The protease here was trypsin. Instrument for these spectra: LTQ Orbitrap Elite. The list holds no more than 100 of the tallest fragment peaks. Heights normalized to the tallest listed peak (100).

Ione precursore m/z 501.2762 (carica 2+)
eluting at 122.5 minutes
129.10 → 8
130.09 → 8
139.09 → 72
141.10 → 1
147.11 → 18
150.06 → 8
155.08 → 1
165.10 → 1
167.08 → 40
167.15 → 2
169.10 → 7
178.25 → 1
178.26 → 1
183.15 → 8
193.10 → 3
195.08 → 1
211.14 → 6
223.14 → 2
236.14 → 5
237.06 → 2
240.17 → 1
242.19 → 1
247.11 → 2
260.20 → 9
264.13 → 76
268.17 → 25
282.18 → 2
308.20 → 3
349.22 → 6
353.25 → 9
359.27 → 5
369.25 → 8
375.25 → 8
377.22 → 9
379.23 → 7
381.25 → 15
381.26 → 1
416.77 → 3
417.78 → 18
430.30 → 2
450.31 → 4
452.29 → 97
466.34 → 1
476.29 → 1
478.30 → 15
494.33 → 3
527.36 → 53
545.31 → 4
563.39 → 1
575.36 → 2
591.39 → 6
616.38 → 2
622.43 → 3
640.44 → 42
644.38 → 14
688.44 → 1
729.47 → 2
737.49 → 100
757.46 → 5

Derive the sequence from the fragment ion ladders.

For the precursor at m/z 501.2762 in charge state 2+, the neutral mass is 1000.538 Da.

y series, read from the C-terminus, beginning at water plus a proton (19.018):
y1 147.11: +128.09 = K
y2 260.20: +113.09 = L/I
y3 359.27: +99.07 = V
y4 430.30: +71.03 = A
y5 527.36: +97.06 = P
y6 640.44: +113.08 = L/I
y7 737.49: +97.05 = P
Between the last y ion and the whole peptide (MH+): 264.06 = an unassigned stretch

From these steps alone: [264.06 Da]PLPAVLK. Any L could be I.

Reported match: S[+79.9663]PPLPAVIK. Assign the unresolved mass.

264.06: S[+79.9663]P, 264.051 by calculation
The whole peptide comes to 1000.536 Da, against 1000.538 measured.

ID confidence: 0.99
Matched peaks: 129.10: y_1-H2O; 130.09: y_1-NH3; 141.10: internal PA-CO; 147.11: y_1; 167.08: b_2-H3PO4; 169.10: internal PA; 183.15: internal PL-CO; 211.14: internal PL; 237.06: a_2; 242.19: y_2-H2O; 260.20: y_2; 264.13: b_3-H3PO4; 268.17: internal PAV; 282.18: internal LPA; 308.20: internal PPL; 359.27: y_3; 369.25: y_7(2+); 377.22: b_4-H3PO4; 379.23: internal PLPA; 381.25: internal LPAV; 417.78: y_8(2+); 430.30: y_4; 452.29: precursor-H3PO4(2+); 476.29: internal PPLPA; 478.30: internal PLPAV; 527.36: y_5; 545.31: b_6-H3PO4; 575.36: internal PPLPAV; 591.39: internal PLPAVI; 640.44: y_6; 644.38: b_7-H3PO4; 737.49: y_7; 757.46: b_8-H3PO4